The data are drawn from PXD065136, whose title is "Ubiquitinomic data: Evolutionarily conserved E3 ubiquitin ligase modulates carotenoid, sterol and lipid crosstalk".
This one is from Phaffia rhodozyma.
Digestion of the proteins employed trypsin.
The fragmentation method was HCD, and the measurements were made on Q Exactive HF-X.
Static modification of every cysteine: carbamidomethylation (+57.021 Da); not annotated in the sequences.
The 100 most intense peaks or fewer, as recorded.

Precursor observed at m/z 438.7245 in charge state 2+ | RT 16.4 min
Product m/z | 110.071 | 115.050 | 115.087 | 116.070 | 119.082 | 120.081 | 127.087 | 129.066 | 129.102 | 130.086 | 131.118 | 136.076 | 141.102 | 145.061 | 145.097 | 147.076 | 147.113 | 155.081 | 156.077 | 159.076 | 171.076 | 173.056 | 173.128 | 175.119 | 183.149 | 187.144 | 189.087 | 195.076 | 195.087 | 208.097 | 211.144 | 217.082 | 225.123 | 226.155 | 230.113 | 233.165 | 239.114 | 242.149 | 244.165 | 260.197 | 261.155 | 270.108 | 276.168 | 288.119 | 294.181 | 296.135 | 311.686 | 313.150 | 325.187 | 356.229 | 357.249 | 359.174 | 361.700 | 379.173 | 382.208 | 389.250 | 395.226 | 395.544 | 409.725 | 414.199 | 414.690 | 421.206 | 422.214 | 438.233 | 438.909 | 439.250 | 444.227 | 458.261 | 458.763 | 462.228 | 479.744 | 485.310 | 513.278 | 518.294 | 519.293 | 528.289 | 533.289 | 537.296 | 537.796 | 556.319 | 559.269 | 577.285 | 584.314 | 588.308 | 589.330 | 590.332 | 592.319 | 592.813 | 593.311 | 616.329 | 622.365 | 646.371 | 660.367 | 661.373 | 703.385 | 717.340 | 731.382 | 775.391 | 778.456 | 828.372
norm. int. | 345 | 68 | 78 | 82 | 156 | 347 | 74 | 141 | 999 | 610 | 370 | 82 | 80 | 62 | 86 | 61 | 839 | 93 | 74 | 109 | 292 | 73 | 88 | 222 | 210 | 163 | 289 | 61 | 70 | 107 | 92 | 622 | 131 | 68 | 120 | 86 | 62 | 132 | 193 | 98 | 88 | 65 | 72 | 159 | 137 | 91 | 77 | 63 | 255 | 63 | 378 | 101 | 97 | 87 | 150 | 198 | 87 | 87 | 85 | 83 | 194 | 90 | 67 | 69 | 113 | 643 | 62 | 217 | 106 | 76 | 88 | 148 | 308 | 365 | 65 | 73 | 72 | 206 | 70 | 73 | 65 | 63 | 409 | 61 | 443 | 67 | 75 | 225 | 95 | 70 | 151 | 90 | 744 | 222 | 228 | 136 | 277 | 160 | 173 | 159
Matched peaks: y1 175.119, a2 189.087, b2 217.082, b3-H2O 270.108, y2 276.168, b3 288.119, y3 389.250, y4 518.294, y4 isotope 519.293, y5 589.330, y5 isotope 590.332, y6 660.367, y6 isotope 661.373, y7 775.391
First choice: TDAAEITR
ID confidence: very strong
Calculated monoisotopic mass: 875.4349 Da | Protein: Sly1 vesicle trafficking sec1-like protein (A0A0F7SEC2) | Taxon: Phaffia rhodozyma
Likely also present: LQGTHGVHGAPLK, charge 3, m/z 438.91; its peaks: y1 147.113, b2 242.149, y2 260.197, y3 357.249, y5 485.310, y6 622.365, y8 778.456